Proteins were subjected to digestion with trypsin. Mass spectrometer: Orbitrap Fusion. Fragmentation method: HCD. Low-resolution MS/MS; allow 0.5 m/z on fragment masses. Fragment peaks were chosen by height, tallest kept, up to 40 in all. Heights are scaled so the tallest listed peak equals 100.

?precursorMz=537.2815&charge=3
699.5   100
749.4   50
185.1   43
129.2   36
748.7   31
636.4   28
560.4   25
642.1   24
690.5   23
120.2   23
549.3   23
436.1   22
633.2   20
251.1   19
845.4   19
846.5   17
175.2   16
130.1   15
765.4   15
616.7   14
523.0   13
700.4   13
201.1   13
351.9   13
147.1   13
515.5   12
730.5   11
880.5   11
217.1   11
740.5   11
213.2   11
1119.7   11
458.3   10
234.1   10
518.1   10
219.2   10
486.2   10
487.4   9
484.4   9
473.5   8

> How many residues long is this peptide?
Its length is 13 residues.

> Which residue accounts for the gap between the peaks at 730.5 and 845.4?
Gap: 114.9 | Match: aspartate (D) | Residue mass: 115.0

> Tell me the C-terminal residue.
Arginine (R)

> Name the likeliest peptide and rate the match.
LVDRVFDESLNFR, 0.99

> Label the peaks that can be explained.
175.2 y1 +R
436.1 y3 +NF
549.3 y4 +L
636.4 y5 +S
765.4 y6 +E
880.5 y7 +D
642.1 y10(2+) +RVF
699.5 y11(2+) +D
748.7 y12(2+) +V
213.2 b2 +LV
484.4 b4 +DR
730.5 b6 +VF
845.4 b7 +D
690.5 y11-H2O(2+)
185.1 a2
120.2 F immonium